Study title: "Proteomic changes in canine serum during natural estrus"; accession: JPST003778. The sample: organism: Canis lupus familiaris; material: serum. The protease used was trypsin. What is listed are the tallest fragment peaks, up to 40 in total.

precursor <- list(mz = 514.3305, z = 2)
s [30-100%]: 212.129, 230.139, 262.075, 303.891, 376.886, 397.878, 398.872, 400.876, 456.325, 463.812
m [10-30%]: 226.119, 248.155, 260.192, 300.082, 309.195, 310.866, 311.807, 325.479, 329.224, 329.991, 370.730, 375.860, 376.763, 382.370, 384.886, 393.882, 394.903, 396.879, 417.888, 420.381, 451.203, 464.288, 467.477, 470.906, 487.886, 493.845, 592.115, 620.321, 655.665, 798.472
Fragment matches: {"y2 +LK": 260.192, "y4 +PV": 456.325, "y8^2": 463.812, "b3 +TKV": 329.224}
Putative IDs: {"TKVDKPVLK": "probable"}
Modifications: none
Molecular formula: C47H86N12O13
Calculated monoisotopic mass: 1026.6437 Da
Precursor mass error: +2.6 ppm
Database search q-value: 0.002
Residues whose order the peaks leave open: K2-V3, D4-K5, P6-V7, L8-K9